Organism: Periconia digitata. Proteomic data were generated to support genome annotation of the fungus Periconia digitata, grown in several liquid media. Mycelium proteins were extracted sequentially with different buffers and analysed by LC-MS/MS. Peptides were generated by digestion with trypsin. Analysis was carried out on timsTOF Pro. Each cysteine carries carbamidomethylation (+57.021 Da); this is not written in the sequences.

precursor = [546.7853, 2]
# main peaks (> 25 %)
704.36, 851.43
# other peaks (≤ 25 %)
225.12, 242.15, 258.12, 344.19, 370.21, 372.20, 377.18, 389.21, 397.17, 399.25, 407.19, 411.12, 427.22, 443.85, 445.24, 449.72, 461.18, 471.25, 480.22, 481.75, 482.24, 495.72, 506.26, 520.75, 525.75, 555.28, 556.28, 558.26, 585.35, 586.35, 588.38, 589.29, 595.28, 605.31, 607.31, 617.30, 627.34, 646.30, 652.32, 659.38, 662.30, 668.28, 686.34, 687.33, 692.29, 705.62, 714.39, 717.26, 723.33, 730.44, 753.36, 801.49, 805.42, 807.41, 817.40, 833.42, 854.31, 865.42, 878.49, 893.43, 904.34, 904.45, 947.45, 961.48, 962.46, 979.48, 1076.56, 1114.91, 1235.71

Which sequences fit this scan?
* LQFPTVMEK: secure, 99%

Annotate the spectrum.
{"225.12": "b2-NH3", "242.15": "b2", "389.21": "b3", "407.19": "y3", "445.24": "FPTV internal", "506.26": "y4", "558.26": "PTVME internal", "589.29": "y5-H2O", "607.31": "y5", "686.34": "y6-H2O", "687.33": "y6-NH3", "704.36": "y6", "833.42": "y7-H2O", "851.43": "y7", "961.48": "y8-H2O", "962.46": "y8-NH3", "979.48": "y8"}

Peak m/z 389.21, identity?
The annotation at m/z 389.21 is b3, which stands for the first 3 residues (LQF), charge 1+.

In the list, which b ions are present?
b2 and b3.

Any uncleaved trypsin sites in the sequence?
Missed cleavages: none.